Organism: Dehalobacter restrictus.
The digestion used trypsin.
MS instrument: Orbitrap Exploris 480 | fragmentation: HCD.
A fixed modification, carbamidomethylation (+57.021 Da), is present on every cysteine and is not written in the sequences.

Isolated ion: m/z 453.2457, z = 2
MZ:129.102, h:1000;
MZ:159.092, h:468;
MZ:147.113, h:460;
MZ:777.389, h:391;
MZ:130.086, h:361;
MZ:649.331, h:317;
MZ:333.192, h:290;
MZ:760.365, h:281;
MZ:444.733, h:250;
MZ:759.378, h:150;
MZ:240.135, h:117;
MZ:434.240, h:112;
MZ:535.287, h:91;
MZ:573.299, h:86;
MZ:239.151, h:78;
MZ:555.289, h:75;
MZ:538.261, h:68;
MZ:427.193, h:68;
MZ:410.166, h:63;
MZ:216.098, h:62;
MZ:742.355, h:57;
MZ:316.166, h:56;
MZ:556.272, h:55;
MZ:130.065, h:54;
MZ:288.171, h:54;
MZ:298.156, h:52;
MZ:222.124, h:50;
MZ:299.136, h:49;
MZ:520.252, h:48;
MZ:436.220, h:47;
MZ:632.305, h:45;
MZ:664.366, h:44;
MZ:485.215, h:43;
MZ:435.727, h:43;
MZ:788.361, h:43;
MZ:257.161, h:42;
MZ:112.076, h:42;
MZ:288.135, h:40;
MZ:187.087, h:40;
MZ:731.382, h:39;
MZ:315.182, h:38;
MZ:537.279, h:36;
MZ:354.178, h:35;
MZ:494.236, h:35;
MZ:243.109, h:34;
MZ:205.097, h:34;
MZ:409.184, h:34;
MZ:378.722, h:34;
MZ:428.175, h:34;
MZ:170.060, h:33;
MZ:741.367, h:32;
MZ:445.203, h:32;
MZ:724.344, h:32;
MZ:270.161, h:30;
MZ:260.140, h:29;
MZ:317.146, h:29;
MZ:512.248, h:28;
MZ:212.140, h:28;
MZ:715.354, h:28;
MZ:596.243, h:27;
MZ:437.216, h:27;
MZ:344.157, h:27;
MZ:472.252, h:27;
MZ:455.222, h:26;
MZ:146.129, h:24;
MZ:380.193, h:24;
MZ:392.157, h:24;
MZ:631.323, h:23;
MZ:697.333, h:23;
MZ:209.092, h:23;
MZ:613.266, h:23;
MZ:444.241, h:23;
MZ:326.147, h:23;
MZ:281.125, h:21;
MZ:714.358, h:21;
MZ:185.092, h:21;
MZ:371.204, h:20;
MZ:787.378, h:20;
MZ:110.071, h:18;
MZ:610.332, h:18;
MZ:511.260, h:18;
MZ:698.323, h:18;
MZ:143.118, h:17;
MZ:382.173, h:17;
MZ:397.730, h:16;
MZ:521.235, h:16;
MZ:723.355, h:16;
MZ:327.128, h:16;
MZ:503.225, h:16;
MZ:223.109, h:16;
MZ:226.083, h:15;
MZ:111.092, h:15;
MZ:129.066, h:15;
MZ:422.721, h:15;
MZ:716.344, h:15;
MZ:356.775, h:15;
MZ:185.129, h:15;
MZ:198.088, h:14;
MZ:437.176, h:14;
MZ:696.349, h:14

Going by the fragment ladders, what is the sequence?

In neutral form, the 2+ precursor at m/z 453.2457 has a mass of 904.477 Da.

y ions in order from the C-terminus, measured from water plus a proton (19.018):
y1 147.113: +128.095 = K
y2 333.192: +186.079 = W
y3 434.240: +101.048 = T
y4 535.287: +101.047 = T
y5 649.331: +114.044 = N
y6 777.389: +128.058 = Q
End of the y ladder to MH+: 128.10 = K

b ions in order from the N-terminus, measured from a proton (1.007):
b2 257.161: +256.154 = a gap that fits K + Q (order open)
b3 371.204: +114.043 = N
b4 472.252: +101.048 = T
b5 573.299: +101.047 = T
b6 759.378: +186.079 = W
End of the b ladder to MH+ - H2O: 128.10 = K

The peptide that matches is KQNTTWK, with a calculated mass of 904.477 Da.

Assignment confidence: 0.99
Annotated peaks: 147.113 = y1, 333.192 = y2, 434.240 = y3, 535.287 = y4, 649.331 = y5, 777.389 = y6, 257.161 = b2, 371.204 = b3, 472.252 = b4, 573.299 = b5, 759.378 = b6, 380.193 = b6++, 129.102 = y1-H2O, 130.086 = y1-NH3, 315.182 = y2-H2O, 316.166 = y2-NH3, 631.323 = y5-H2O, 632.305 = y5-NH3, 760.365 = y6-NH3, 239.151 = b2-H2O, 240.135 = b2-NH3, 354.178 = b3-NH3, 455.222 = b4-NH3, 555.289 = b5-H2O, 556.272 = b5-NH3, 741.367 = b6-H2O, 742.355 = b6-NH3, 731.382 = a6, 444.241 = parent-H2O++, 444.733 = parent-NH3++, 198.088 = int NT-H2O, 216.098 = int NT, 243.109 = int QN, 260.140 = int TW-CO, 288.135 = int TW, 299.136 = int NTT-H2O, 317.146 = int NTT, 326.147 = int QNT-H2O, 344.157 = int QNT, 445.203 = int QNTT, 503.225 = int NTTW, 159.092 = immonium W